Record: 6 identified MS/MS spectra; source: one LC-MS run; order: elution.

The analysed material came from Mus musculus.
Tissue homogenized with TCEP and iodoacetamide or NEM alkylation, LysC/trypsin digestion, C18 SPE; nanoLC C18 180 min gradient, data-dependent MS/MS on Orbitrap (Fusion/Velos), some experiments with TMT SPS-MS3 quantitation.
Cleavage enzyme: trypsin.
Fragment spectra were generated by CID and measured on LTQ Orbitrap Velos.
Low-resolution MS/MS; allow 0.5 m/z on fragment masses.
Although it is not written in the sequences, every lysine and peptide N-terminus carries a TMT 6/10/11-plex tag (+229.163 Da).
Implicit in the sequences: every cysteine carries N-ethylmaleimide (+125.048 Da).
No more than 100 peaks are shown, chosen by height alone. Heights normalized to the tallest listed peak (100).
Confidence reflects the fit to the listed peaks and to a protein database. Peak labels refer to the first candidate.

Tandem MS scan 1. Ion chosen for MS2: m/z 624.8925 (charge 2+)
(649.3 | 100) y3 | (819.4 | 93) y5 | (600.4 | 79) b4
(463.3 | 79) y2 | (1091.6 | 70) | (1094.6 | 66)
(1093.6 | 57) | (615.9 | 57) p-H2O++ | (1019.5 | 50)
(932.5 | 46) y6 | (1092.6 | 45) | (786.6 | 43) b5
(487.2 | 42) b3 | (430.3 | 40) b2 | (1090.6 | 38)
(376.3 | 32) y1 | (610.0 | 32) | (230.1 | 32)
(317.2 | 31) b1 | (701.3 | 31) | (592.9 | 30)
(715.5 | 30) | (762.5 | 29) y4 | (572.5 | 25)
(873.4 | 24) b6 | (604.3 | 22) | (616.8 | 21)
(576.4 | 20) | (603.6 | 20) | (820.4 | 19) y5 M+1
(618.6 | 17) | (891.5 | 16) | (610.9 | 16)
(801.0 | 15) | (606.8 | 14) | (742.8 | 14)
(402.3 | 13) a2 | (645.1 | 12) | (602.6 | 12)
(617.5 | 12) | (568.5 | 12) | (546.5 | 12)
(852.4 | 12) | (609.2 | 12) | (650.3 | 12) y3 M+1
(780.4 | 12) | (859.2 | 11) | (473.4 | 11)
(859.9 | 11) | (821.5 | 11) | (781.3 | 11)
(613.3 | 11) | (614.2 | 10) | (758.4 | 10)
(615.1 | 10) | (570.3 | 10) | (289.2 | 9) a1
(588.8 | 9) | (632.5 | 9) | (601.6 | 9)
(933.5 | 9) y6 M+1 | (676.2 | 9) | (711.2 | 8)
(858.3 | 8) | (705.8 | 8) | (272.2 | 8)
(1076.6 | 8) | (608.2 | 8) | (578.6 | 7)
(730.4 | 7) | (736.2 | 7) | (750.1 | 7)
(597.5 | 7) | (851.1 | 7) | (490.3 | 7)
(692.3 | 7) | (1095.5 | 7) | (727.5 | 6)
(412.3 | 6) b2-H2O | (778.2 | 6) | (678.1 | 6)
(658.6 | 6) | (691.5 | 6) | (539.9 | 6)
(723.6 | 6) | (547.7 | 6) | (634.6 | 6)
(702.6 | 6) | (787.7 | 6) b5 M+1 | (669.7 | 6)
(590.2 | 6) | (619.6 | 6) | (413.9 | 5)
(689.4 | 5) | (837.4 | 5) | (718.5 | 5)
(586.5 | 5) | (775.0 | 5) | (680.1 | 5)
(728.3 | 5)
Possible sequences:
* SLGLWSK (99%)

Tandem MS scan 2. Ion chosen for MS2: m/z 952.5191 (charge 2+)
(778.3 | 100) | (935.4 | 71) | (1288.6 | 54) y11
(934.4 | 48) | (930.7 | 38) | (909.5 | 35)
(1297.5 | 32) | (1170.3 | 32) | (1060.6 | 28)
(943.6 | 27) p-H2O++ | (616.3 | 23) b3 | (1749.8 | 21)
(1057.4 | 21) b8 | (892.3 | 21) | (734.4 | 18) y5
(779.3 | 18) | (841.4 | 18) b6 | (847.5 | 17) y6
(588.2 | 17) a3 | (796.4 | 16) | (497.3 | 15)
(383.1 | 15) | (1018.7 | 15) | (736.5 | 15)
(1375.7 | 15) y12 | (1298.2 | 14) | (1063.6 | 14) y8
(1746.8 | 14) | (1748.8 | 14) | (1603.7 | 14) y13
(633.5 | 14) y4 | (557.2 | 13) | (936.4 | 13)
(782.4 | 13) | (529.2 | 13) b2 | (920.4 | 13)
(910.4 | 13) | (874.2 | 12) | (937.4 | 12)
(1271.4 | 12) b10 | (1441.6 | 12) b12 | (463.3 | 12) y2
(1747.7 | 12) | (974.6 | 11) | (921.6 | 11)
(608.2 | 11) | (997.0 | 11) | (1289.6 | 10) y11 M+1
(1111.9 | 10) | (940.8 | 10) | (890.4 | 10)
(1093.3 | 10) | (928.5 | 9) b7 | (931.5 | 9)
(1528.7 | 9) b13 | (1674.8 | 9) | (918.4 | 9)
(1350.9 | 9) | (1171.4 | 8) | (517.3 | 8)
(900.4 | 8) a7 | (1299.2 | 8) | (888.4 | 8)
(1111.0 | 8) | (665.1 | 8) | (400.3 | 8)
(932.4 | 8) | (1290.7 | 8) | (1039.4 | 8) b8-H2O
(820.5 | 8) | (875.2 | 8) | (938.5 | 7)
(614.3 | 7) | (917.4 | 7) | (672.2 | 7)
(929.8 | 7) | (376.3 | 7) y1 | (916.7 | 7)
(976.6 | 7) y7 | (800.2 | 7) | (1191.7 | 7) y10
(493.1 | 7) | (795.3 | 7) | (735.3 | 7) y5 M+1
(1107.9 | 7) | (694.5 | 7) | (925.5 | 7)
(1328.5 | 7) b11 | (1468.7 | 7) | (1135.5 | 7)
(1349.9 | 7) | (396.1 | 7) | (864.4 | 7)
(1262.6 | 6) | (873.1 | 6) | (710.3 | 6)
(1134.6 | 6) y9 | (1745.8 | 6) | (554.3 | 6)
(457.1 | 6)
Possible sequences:
* ACSPGASEITGLSK (99%)

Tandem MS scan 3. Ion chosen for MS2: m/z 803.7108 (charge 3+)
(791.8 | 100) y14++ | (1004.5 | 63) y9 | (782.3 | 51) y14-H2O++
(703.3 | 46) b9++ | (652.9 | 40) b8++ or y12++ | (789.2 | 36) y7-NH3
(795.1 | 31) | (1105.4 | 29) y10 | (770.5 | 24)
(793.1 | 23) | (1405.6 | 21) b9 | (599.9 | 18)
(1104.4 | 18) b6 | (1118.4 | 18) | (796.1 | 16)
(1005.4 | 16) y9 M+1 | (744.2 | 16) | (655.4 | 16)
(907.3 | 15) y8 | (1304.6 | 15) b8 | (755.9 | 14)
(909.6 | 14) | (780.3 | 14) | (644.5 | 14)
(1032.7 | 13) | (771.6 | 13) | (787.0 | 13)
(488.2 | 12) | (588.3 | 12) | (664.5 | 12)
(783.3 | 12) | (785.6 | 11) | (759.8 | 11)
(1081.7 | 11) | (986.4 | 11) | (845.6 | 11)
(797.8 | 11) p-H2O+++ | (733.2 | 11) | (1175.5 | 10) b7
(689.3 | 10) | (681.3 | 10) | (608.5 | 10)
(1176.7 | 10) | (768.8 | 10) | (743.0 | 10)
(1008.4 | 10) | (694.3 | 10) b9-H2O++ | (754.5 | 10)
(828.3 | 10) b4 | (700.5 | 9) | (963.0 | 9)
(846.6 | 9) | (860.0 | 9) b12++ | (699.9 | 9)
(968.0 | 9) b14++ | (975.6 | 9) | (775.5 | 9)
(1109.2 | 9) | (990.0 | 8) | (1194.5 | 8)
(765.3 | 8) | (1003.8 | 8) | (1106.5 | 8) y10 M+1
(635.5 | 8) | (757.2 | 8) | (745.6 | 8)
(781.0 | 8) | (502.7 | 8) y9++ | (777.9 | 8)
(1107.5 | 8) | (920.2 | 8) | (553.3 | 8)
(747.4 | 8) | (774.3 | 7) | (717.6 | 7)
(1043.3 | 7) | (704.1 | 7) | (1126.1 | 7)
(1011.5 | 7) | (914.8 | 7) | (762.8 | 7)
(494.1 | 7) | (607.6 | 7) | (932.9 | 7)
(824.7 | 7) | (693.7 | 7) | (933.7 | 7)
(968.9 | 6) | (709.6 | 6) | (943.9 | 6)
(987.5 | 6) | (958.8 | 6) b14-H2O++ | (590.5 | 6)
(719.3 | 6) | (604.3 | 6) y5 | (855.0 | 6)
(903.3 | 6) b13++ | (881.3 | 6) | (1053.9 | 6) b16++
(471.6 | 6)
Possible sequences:
* ICEQFEAETPTDSEATQR (99%)

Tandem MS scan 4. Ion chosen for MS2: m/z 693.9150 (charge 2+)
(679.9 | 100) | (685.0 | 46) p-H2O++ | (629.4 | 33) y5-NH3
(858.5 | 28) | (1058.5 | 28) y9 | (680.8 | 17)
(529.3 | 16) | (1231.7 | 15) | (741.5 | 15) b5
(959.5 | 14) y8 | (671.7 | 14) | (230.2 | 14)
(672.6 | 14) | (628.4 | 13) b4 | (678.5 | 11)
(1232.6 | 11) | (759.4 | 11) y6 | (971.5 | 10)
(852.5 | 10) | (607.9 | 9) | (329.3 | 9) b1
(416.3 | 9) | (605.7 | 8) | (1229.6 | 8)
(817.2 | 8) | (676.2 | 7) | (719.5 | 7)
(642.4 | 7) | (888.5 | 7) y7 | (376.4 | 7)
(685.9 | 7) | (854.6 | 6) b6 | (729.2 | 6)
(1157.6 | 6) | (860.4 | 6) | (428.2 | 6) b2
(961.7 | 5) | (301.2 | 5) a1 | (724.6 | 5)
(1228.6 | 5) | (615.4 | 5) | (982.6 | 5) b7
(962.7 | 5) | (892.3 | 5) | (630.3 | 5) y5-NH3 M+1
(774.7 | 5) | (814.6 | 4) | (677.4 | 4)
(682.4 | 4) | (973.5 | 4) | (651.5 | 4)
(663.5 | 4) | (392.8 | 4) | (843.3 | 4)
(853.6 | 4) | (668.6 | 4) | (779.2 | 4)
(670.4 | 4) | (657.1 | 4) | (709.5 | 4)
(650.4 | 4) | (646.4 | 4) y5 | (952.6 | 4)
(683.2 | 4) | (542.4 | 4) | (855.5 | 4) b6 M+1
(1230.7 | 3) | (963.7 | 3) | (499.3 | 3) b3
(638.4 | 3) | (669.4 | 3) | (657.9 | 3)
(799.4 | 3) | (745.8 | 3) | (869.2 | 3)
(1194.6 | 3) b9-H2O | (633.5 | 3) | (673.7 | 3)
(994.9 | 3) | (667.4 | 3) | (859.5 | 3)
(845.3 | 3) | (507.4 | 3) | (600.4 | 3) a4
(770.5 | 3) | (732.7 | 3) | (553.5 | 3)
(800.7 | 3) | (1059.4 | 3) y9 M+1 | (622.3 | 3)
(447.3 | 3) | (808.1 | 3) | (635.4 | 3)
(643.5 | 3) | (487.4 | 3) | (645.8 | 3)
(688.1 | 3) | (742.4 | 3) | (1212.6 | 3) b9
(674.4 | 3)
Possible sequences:
* VVAELLQTER (99%)

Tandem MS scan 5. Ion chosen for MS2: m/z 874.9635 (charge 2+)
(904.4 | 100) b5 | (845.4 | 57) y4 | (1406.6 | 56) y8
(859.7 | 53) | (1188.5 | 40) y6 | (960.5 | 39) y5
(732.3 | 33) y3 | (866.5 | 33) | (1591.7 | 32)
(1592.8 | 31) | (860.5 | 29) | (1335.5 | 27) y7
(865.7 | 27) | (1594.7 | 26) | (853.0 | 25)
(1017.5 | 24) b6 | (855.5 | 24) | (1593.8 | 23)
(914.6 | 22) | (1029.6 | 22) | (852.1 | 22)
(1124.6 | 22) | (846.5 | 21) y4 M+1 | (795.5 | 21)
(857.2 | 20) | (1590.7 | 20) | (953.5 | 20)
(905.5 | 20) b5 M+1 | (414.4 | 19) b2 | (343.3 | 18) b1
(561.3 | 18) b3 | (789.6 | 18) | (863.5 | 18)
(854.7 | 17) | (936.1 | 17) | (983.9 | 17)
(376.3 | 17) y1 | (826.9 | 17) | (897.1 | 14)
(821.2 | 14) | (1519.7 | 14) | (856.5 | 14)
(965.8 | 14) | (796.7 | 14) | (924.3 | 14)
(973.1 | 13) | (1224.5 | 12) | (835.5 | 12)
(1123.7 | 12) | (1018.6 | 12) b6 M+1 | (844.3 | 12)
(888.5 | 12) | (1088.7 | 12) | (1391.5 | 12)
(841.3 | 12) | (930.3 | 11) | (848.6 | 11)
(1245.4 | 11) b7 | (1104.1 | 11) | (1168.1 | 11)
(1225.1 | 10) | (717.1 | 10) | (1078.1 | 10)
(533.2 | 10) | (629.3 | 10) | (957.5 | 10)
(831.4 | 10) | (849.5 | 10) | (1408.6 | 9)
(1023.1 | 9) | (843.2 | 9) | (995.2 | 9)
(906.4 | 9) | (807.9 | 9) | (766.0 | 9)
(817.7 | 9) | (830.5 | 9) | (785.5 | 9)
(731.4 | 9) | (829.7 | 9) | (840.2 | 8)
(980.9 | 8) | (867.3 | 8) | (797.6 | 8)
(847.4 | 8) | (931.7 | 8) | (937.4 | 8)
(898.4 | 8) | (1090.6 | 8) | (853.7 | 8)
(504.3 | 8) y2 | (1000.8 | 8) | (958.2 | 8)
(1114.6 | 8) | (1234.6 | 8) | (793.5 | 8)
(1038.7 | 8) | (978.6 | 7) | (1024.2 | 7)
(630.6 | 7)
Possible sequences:
* LAFCDICQK (99%)

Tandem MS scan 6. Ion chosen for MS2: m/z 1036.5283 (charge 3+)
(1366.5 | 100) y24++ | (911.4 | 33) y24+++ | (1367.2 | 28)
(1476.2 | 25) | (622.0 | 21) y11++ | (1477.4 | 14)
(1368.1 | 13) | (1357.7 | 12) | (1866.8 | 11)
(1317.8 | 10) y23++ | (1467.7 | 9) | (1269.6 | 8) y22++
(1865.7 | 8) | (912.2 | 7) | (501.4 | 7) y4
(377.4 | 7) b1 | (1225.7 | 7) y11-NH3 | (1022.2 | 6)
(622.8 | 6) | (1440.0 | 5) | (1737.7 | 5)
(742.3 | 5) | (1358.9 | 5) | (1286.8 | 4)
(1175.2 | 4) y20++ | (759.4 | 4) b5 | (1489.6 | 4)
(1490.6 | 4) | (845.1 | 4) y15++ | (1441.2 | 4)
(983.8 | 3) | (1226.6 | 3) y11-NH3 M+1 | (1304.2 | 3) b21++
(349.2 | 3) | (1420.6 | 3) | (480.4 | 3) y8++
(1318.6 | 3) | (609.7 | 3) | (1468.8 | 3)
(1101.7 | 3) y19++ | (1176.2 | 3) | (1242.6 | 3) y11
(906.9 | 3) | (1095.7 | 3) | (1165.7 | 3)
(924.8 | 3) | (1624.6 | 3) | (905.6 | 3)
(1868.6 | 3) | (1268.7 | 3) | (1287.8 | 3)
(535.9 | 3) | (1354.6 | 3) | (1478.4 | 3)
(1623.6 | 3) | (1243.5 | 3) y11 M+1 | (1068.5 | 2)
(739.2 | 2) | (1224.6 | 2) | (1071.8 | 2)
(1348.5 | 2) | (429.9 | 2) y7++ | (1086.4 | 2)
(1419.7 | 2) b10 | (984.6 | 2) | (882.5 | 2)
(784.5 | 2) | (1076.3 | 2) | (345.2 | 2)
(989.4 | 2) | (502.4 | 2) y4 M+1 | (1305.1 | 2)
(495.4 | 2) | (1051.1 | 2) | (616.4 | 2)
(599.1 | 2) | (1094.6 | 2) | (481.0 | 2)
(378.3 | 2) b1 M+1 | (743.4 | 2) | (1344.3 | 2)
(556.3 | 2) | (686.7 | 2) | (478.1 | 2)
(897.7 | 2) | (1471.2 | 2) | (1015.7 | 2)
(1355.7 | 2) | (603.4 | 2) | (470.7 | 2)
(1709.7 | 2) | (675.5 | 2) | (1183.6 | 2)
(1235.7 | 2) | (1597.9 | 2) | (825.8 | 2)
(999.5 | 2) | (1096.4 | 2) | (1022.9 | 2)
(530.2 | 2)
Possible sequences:
* FPPGMFTCLAGFIEPGETIEDAVRR (99%)